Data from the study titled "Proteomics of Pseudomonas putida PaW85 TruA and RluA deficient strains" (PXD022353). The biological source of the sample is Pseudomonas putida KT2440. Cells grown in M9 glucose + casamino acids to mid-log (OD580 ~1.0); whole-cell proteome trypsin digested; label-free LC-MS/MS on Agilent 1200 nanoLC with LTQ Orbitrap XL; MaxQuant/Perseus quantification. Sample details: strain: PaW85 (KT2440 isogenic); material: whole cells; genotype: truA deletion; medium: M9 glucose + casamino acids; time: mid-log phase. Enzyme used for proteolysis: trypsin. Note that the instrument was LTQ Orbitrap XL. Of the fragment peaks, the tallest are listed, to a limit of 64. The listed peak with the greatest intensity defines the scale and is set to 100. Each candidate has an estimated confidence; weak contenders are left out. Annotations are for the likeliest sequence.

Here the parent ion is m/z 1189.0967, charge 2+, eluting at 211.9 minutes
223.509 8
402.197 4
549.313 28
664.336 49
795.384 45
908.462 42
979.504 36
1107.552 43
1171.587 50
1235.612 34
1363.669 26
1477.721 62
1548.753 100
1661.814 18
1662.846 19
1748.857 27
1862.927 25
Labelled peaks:
ion	m/z
y4	549.31
y5 +D	664.34
y6 +M	795.38
y7 +L	908.46
y8 +A	979.50
y9 +Q	1107.55
y10 +Q	1235.61
y11 +Q	1363.67
y12 +N	1477.72
y13 +A	1548.75
y14 +L	1661.81
y15 +S	1748.86
y16 +N	1862.93
b4	402.20
Call: VSQSLNSLANQQQALMDQFRV
Conf.: 0.99
Monoisotopic mass: 2376.1856 Da | Precursor mass error: -2.8 ppm | Share of listed intensity explained: 88% | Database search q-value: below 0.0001 | Protein: Methyl-accepting chemotaxis transducer (PP_3557, Q88H08) | Species: Pseudomonas putida | Observed mass: 2376.179 Da | Stretches of unproven order: V1-S4, Q18-V21